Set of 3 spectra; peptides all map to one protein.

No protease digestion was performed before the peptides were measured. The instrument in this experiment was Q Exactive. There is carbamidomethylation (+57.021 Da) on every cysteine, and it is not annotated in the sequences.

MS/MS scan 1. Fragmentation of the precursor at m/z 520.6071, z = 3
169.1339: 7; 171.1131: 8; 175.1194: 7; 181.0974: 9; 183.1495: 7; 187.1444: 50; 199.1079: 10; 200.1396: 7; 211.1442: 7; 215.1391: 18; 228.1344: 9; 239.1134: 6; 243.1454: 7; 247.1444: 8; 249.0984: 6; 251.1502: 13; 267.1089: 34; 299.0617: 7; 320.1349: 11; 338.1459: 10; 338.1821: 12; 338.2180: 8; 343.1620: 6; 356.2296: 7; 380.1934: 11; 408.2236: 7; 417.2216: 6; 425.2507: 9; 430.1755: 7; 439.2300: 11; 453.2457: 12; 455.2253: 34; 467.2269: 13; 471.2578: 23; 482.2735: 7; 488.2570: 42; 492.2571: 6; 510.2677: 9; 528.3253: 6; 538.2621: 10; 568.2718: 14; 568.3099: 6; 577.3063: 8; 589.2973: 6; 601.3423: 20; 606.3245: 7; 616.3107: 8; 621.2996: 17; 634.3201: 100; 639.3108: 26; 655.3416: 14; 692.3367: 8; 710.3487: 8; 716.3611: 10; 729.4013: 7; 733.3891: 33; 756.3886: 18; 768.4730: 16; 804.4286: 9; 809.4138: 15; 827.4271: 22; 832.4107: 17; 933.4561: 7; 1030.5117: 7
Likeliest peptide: KNLDYVATSIHEAV
Match confidence: high
What each peak is: 455.2253 = y4 | 568.3099 = y5 | 655.3416 = y6 | 756.3886 = y7 | 827.4271 = y8 | 716.3611 = y13^2 | 243.1454 = b2 | 356.2296 = b3 | 471.2578 = b4 | 634.3201 = b5 | 733.3891 = b6 | 804.4286 = b7 | 453.2457 = b8^2 | 171.1131 = y2-18 | 809.4138 = y8-18 | 338.2180 = b3-18 | 616.3107 = b5-18 | 606.3245 = a5 | 320.1349 = internal HEA-18 | 338.1459 = internal HEA | 338.1821 = internal SIH | 343.1620 = internal NLD | 380.1934 = internal IHE | 439.2300 = internal TSIH | 467.2269 = internal SIHE

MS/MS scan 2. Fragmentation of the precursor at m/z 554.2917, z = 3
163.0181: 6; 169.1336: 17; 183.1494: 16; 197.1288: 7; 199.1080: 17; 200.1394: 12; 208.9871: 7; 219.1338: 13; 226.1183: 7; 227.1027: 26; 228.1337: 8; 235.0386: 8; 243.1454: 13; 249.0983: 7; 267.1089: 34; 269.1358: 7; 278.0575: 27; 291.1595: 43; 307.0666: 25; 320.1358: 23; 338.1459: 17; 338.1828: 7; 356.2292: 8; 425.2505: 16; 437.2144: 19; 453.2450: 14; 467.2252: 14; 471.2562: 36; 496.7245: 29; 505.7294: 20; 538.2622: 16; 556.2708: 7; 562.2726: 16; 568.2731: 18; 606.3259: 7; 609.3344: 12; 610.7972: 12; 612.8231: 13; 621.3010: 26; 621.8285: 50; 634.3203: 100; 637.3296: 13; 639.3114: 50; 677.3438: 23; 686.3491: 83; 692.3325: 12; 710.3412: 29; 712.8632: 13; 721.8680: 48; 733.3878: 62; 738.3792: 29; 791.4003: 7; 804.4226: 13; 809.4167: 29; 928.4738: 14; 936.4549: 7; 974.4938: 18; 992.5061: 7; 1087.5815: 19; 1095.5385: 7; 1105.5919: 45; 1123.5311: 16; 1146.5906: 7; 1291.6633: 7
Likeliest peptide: KNLDYVATSIHEAVT
Match confidence: high
What each peak is: 219.1338 = y2 | 556.2708 = y5 | 928.4738 = y9 | 243.1454 = b2 | 356.2292 = b3 | 471.2562 = b4 | 634.3203 = b5 | 733.3878 = b6 | 804.4226 = b7 | 453.2450 = b8^2 | 992.5061 = b9 | 1105.5919 = b10 | 621.8285 = b11^2 | 686.3491 = b12^2 | 721.8680 = b13^2 | 538.2622 = y5-18 | 738.3792 = y7-18 | 226.1183 = b2-17 | 974.4938 = b9-18 | 1087.5815 = b10-18 | 612.8231 = b11-18^2 | 677.3438 = b12-18^2 | 712.8632 = b13-18^2 | 606.3259 = a5 | 200.1394 = internal NL-28 | 228.1337 = internal NL | 249.0983 = internal HE-18 | 267.1089 = internal HE | 320.1358 = internal HEA-18 | 338.1459 = internal HEA | 338.1828 = internal SIH | 437.2144 = internal HEAV | 467.2252 = internal SIHE

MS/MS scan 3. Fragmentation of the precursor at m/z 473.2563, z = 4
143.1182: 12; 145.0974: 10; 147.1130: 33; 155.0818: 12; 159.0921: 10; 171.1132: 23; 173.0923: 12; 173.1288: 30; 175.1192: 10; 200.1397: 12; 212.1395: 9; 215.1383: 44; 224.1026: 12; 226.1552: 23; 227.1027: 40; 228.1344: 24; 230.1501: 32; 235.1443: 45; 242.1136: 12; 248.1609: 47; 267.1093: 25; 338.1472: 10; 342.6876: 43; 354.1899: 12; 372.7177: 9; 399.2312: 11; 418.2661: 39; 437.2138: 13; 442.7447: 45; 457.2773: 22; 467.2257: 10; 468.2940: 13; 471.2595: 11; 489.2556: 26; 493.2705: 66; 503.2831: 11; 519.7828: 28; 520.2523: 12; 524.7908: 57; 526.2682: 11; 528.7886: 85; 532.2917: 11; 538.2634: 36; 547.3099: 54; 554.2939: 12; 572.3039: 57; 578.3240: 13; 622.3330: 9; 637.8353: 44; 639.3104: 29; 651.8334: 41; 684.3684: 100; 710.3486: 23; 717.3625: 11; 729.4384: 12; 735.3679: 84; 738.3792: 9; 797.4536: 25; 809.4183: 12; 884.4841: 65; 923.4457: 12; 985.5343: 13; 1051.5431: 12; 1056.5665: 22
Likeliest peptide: TKNLDYVATSIHEAVTK
Match confidence: high
What each peak is: 147.1130 = y1 | 248.1609 = y2 | 418.2661 = y4 | 547.3099 = y5 | 684.3684 = y6 | 342.6876 = y6^2 | 797.4536 = y7 | 399.2312 = y7^2 | 884.4841 = y8 | 442.7447 = y8^2 | 985.5343 = y9 | 493.2705 = y9^2 | 1056.5665 = y10 | 528.7886 = y10^2 | 578.3240 = y11^2 | 717.3625 = y13^2 | 554.2939 = y15^3 | 230.1501 = b2 | 457.2773 = b4 | 572.3039 = b5 | 735.3679 = b6 | 519.7828 = y10-18^2 | 212.1395 = b2-18 | 143.1182 = internal VA-28 | 145.0974 = internal AT-28 | 155.0818 = internal AT-18 | 171.1132 = internal VA | 173.0923 = internal AT | 200.1397 = internal NL-28 | 228.1344 = internal NL | 267.1093 = internal HE | 338.1472 = internal HEA | 437.2138 = internal HEAV | 467.2257 = internal SIHE | 471.2595 = internal KNLD

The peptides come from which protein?
Aspartate aminotransferase, cytoplasmic (Got1, P05201, Mus musculus).

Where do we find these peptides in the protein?
TKNLDYVATSIHEAVTK (395-411), KNLDYVATSIHEAV (396-409), KNLDYVATSIHEAVT (396-410).

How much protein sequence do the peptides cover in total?
Residue count: 17 covered of 413 total (4%).